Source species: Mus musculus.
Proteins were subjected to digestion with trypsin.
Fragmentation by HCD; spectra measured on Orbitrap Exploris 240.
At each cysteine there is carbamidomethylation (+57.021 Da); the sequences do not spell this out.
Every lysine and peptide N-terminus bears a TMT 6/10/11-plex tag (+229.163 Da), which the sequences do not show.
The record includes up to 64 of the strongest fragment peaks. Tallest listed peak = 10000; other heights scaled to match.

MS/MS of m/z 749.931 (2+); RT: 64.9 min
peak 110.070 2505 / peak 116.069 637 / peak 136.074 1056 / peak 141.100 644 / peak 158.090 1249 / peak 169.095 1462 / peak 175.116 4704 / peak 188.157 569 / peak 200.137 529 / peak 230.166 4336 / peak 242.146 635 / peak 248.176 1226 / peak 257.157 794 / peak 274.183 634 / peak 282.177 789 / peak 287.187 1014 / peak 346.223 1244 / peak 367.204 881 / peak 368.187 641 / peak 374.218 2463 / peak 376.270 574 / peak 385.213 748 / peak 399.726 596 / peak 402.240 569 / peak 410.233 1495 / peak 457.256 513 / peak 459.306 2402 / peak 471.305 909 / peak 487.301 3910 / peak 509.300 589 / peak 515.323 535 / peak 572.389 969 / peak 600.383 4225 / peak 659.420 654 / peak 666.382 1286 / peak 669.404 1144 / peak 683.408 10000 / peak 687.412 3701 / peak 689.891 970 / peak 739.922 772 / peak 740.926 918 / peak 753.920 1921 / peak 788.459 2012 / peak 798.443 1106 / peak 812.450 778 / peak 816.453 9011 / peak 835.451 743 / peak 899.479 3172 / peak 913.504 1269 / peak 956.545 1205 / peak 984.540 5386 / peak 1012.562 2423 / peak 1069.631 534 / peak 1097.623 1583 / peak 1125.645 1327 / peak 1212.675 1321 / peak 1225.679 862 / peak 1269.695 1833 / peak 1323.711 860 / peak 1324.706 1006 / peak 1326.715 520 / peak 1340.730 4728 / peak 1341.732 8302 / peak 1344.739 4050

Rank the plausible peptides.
{"GSLLSEPAIQVR": "99%"}

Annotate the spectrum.
141.100 [PA-CO internal]; 158.090 [y1-NH3]; 169.095 [PA internal]; 175.116 [y1]; 230.166 [intact tag]; 242.146 [IQ internal]; 257.157 [y2-NH3]; 274.183 [y2]; 282.177 [PAI internal]; 287.187 [b1]; 346.223 [a2]; 374.218 [b2]; 385.213 [y3-NH3]; 402.240 [y3]; 410.233 [PAIQ internal]; 459.306 [a3]; 487.301 [b3]; 509.300 [PAIQV internal]; 515.323 [y4]; 572.389 [a4]; 600.383 [b4]; 659.420 [a5]; 666.382 [y6-NH3]; 669.404 [b5-H2O]; 683.408 [y6]; 687.412 [b5]; 740.926 [p-H2O^2]; 788.459 [a6]; 798.443 [b6-H2O]; 812.450 [y7]; 816.453 [b6]; 899.479 [y8]; 913.504 [b7]; 956.545 [a8]; 984.540 [b8]; 1012.562 [y9]; 1069.631 [a9]; 1097.623 [b9]; 1125.645 [y10]; 1212.675 [y11]; 1225.679 [b10]

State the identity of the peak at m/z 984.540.
The peak at m/z 984.540 comes from b8, that is, the first 8 residues (GSLLSEPA), charge 1+.

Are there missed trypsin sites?
It has none.